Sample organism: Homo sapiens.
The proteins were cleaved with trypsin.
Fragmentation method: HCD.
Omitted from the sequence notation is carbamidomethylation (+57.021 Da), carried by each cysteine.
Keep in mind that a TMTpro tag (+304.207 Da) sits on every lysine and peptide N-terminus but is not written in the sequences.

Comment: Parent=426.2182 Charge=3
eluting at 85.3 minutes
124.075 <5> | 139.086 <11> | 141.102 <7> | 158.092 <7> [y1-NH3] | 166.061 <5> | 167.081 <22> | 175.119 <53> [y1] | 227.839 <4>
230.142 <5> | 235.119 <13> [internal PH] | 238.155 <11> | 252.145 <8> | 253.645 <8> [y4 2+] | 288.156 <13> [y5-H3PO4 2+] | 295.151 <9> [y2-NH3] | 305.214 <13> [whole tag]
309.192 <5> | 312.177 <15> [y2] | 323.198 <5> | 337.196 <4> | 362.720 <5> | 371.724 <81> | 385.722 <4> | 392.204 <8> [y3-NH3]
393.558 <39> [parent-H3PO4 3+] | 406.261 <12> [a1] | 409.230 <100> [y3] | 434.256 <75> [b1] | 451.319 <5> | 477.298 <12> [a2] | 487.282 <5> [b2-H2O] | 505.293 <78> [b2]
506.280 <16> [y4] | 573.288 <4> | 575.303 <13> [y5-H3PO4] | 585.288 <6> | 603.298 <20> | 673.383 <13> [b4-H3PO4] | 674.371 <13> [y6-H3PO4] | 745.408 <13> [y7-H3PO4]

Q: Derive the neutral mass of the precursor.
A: The expression (m/z − 1.00728) × 3 evaluates to 1275.633 Da.

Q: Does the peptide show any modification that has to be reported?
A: The answer is yes: phosphorylation on S4.

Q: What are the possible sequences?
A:
* EAVS(+79.97)PPHR, probability 99%

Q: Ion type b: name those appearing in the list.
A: b1 and b2.

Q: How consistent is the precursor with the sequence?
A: The theoretical m/z is 426.2172, which gives an error of +2.4 ppm.

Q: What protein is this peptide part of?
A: Phosphatidate cytidylyltransferase 1 (CDS1, Q92903), residues 15 to 22.

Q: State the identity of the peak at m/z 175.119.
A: m/z 175.119 is y1: the last residue (R), charge 1+.